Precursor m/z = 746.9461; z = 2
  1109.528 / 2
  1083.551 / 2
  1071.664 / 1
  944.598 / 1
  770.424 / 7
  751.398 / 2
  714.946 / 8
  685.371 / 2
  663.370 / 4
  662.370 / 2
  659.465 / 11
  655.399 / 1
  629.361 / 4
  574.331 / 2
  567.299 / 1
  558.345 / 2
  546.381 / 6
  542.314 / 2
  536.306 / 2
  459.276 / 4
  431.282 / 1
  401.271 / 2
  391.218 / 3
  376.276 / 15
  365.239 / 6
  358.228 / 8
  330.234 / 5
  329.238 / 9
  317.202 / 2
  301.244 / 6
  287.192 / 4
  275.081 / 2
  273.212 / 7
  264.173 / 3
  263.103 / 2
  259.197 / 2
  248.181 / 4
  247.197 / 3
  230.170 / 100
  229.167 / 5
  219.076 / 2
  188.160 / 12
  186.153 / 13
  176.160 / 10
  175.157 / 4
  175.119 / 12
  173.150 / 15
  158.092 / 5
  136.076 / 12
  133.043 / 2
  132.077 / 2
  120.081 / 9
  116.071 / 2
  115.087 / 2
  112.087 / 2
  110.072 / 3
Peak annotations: {"y1": 376.276, "y3": 546.381, "y4": 659.465, "y4 2+": 330.234, "b1": 358.228, "b2": 459.276, "y8-CH4SO": 1071.664, "b3-CH4SO": 542.314, "b4-CH4SO": 655.399, "b5-CH4SO": 770.424, "a2": 431.282, "prec-CH4SO 2+": 714.946, "cleaved tag": 230.170}
Leading candidate: (+229.16)-QTM(+15.99)LDIGLK(+229.16)
How sure: probable
Close rivals: none
PTMs: a TMT 6/10/11-plex tag on the N-terminus, oxidation on M3 and a TMT 6/10/11-plex tag on K9
Elemental formula: C60[13C]8H119N13[15N]2O19S
Precursor error: +2.7 ppm
Backbone bonds with an ion: 5 of 8
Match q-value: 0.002
Protein match: Aminotransferase class I/classII large domain-containing protein (EMIHUDRAFT_456646, R1EUC3)
Species: Emiliania huxleyi
Measured neutral mass: 1491.878 Da
Stretches of unproven order: M3-D5, G7-L8

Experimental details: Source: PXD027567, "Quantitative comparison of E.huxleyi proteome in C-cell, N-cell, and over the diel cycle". Derived from Emiliania huxleyi. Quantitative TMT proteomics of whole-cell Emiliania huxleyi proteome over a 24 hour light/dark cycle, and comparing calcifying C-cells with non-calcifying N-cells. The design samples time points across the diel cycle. Protease: trypsin. Instrument: Q Exactive HF, HCD.